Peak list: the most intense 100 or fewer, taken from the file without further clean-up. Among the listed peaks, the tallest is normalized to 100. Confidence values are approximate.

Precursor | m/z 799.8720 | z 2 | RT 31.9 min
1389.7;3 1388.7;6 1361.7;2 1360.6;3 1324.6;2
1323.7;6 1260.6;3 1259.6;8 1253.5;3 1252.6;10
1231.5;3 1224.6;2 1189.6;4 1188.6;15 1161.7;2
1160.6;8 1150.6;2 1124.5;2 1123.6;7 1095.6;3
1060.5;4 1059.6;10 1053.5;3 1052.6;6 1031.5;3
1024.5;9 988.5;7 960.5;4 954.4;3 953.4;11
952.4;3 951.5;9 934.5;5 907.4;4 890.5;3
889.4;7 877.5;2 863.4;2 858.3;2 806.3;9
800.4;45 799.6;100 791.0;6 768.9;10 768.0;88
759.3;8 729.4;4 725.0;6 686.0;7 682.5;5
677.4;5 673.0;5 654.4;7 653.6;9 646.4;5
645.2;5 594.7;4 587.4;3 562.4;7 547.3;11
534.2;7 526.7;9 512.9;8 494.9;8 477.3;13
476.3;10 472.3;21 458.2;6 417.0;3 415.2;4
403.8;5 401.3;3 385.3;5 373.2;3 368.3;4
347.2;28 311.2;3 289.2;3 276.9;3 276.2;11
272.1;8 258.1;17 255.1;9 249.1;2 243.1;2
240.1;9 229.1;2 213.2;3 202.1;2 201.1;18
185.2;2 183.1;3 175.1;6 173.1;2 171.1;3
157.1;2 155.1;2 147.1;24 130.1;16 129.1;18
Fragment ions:
347.2	y3
147.1	y1
129.1	y1-H2O
201.1	a2
258.1	y2-H2O
477.3	b7++
953.4	b7
547.3	y5
276.2	y2
476.3	y4
1252.6	b10
806.3	b6
526.7	b8++ or y9++
1024.5	a8
686.0	y11++
1123.6	b9
458.2	y4-H2O
1052.6	b8
1323.7	b11
677.4	b5
646.4	y6
385.3	b3
368.3	b3-NH3
1053.5	b8 M+1
954.4	b7 M+1
1253.5	b10 M+1
1095.6	a9
1124.5	b9 M+1
1324.6	b11 M+1
1224.6	a10
229.1	b2
Potential peptides:
- LDRYEEM(ox)VAEAEK	0.99
Modifications: oxidation on M7; Explained intensity: 32%; Protein: Energy-dependent translational throttle protein EttA (ettA, I7FI28); Position in protein: 287-299; Organism: Mycolicibacterium smegmatis; Observed mass: 1597.729 Da; Order not shown by the fragments: L1-D2, Y4-E5

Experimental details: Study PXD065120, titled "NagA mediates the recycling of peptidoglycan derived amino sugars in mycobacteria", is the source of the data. Sample species: Mycolicibacterium smegmatis. The sample: material: whole cells; medium: Middlebrook 7H9; time: mid-exponential phase (OD600 0.8); genotype: nagA deletion mutant. The proteins had been digested by trypsin. Measured on Orbitrap Fusion. MS2 resolution: low (0.5 m/z tolerance).